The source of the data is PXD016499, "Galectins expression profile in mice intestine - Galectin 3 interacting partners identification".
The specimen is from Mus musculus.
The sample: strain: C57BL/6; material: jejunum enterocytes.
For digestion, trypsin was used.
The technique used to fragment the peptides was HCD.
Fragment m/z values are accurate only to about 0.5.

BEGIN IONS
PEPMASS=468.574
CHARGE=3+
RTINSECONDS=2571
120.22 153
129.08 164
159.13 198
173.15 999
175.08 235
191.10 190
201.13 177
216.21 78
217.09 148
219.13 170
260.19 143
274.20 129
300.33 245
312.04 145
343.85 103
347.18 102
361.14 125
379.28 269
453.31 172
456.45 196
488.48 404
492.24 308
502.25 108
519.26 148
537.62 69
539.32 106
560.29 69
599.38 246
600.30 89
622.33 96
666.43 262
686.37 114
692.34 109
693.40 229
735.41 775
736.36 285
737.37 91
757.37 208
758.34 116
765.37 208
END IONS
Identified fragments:
175.08	y1 +R
274.20	y2 +V
539.32	y4 +QH
686.37	y5 +M(+15.99)
343.85	y5++
757.37	y6 +A
379.28	y6++
488.48	y8++ +AF
537.62	y9++ +V
217.09	b2 +ES
120.22	imm F
758.34	y6 isotope
Call: ESLVAFAM(+15.99)QHVR (very high)
Modified residues: oxidation on M8; Elemental formula: C61H98N18O18S; Bonds covered: 8 of 11; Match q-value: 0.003; Species: Mus musculus; Residues the ladder does not order: E1-S2, A5-F6, Q9-H10